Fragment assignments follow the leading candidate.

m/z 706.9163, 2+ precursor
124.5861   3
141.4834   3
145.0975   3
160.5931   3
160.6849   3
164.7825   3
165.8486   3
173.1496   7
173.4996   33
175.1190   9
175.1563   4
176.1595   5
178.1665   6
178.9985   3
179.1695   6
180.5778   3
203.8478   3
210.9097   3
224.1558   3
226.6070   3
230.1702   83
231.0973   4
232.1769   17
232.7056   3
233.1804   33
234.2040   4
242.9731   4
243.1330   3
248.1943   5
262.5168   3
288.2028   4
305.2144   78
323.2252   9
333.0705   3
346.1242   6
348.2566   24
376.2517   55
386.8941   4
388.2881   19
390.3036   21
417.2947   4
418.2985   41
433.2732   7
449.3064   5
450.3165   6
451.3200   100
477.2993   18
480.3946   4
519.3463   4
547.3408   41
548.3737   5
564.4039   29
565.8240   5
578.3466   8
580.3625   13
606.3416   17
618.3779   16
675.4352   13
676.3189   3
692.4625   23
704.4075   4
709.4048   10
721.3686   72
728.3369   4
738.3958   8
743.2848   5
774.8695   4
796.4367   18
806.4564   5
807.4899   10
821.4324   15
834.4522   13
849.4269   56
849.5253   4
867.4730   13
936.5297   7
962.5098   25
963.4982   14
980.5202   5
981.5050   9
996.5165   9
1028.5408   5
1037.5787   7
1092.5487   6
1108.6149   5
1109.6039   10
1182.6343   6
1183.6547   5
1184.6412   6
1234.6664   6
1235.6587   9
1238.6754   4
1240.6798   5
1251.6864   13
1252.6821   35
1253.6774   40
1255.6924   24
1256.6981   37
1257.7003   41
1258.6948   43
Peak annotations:
y1 +K(tmtpro)	451.3200
y2 +L	564.4039
y3 +Q	692.4625
y4 +D	807.4899
y5 +E	936.5297
y6 +T	1037.5787
b1 +(tmtpro)-A	376.2517
b2 +T	477.2993
b3 +E	606.3416
b4 +D	721.3686
b5 +Q	849.4269
b6 +L	962.5098
y3-17	675.4352
a1	348.2566
a2	449.3064
a3	578.3466
a5	821.4324
int(TED)	346.1242
whole tag	305.2144
Possible sequences:
* (tmtpro)-ATEDQLK(tmtpro) | near certain, 99%
From protein: Albumin (Alb, P02770); Protein positions: 563-569; Taxon: Rattus norvegicus
Probably mixed in: (tmtpro)-LEASEEK(tmtpro), charge 2, m/z 707.41; its peaks: b2 547.3408, y2 580.3625, b3 618.3779, y3 709.4048, y4 796.4367, b5 834.4522, y5 867.4730, b6 963.4982, y6 996.5165

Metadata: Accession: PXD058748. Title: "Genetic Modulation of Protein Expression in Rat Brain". Organism(s): Rattus norvegicus. Recorded for this sample: material: whole brain. The protease used was trypsin. How were the spectra acquired? On Orbitrap Fusion, using HCD.